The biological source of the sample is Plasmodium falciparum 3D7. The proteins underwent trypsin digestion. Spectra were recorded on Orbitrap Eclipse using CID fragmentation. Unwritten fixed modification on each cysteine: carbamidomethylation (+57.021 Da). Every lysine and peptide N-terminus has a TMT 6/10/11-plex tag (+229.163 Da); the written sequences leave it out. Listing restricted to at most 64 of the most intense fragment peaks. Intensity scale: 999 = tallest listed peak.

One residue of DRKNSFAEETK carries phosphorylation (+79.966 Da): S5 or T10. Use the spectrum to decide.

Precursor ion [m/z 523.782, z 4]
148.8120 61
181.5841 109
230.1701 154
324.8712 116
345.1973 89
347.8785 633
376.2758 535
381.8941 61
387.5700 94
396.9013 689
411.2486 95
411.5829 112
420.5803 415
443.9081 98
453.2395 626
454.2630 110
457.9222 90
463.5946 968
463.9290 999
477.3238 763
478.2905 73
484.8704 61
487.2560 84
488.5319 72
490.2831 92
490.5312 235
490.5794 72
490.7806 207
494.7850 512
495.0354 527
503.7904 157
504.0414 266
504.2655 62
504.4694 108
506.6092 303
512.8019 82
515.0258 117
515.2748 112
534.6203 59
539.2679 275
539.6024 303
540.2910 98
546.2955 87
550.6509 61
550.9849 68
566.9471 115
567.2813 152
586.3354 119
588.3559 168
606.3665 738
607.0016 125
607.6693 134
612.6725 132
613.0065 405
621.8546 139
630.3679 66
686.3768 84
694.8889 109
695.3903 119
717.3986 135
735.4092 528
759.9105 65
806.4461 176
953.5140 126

Site = S5; peptide = DRKNS[+79.9663]FAEETK. Ion(s) b7³⁺ at 453.2395, y2 at 477.3238 and y3 at 606.3665: match for S5, no match for T10.

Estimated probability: 99%
Peak labels: 376.2758: y1, 477.3238: y2, 606.3665: y3, 735.4092: y4, 806.4461: y5, 953.5140: y6, 345.1973: b1, 324.8712: b4³⁺, 453.2395: b7³⁺, 539.2679: b9³⁺, 588.3559: y3-H2O, 717.3986: y4-H2O, 478.2905: b4-NH3²⁺, 630.3679: b7-H3PO4²⁺, 694.8889: b8-H3PO4²⁺, 230.1701: whole tag, 539.6024: b9³⁺ M+1, 695.3903: b8-H3PO4²⁺ M+1